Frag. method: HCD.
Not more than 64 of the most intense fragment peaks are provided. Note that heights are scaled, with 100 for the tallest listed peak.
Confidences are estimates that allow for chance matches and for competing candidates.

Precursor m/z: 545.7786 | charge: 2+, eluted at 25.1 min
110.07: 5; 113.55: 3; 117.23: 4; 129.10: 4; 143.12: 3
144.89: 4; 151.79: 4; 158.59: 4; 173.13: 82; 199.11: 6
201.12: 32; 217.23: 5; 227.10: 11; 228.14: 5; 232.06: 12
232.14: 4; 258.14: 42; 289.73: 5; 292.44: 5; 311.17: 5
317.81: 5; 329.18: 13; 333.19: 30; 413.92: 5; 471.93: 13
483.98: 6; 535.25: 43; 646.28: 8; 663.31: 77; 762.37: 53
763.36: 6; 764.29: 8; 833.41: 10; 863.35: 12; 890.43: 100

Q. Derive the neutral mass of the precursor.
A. 1089.543 Da. Working: subtract the proton mass 1.00728 from the m/z, then multiply by 2.

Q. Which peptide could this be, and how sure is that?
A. SLGAVQSDTGR
Reliability: 99%
Next best: none

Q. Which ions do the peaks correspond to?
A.
  173.13 a(2)
  201.12 b(2)
  228.14 internal VQ
  232.14 y(2)
  258.14 b(3)
  311.17 b(4)-H2O
  329.18 b(4)
  333.19 y(3)
  535.25 y(5)
  646.28 y(6)-NH3
  663.31 y(6)
  762.37 y(7)
  833.41 y(8)
  890.43 y(9)

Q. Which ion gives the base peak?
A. The ion at m/z 890.43 is y(9), corresponding to the last 9 residues (GAVQSDTGR), charge 1+.

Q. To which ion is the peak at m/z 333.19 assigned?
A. At m/z 333.19 the ion is y(3), which denotes the last 3 residues (TGR), charge 1+.

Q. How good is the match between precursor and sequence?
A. The calculated m/z is 545.7780, so the error is +1.1 ppm.

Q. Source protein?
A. Mucosal addressin cell adhesion molecule 1 (MADCAM1, Q13477), residues 66 to 76.